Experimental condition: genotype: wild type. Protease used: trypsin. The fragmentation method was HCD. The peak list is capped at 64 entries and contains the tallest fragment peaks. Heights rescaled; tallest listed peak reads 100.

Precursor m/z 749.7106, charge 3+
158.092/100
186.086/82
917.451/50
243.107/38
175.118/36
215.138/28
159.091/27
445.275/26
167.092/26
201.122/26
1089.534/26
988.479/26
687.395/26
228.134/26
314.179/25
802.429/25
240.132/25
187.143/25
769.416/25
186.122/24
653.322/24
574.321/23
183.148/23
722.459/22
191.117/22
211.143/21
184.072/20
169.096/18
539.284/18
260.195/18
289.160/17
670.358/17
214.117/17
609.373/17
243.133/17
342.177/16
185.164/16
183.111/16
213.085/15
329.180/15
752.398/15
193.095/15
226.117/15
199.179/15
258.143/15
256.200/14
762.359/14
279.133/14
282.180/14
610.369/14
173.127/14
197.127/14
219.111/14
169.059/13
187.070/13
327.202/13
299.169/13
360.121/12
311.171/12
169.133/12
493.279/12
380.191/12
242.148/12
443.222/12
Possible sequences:
* (cam)-GAGVTLNVLEM(ox)TADDLENALK 75%
Ion assignments:
158.092/100 = a2
186.086/82 = b2
917.451/50 = y8
243.107/38 = b3
175.118/36 = ?
215.138/28 = ?
159.091/27 = ?
445.275/26 = y4
167.092/26 = ?
201.122/26 = ?
1089.534/26 = y10
988.479/26 = y9
687.395/26 = y6
228.134/26 = AGV internal
314.179/25 = a4
802.429/25 = y7
240.132/25 = GVT-H2O internal
187.143/25 = ?
769.416/25 = b8
186.122/24 = ?
653.322/24 = b7-NH3
574.321/23 = y5
183.148/23 = ?
722.459/22 = ?
191.117/22 = ?
211.143/21 = ?
184.072/20 = ?
169.096/18 = ?
539.284/18 = ?
260.195/18 = y2
289.160/17 = ?
670.358/17 = b7
214.117/17 = ?
609.373/17 = ?
243.133/17 = ?
342.177/16 = b4
185.164/16 = ?
183.111/16 = ?
213.085/15 = ?
329.180/15 = TLN internal
752.398/15 = b8-NH3
193.095/15 = ?
226.117/15 = ?
199.179/15 = ?
258.143/15 = GVT internal
256.200/14 = ?
762.359/14 = ?
279.133/14 = ?
282.180/14 = ?
610.369/14 = ?
173.127/14 = ?
197.127/14 = ?
219.111/14 = ?
169.059/13 = ?
187.070/13 = ?
327.202/13 = LNV internal
299.169/13 = NAL internal
360.121/12 = ?
311.171/12 = TLN-H2O internal
169.133/12 = ?
493.279/12 = ?
380.191/12 = ?
242.148/12 = ?
443.222/12 = b5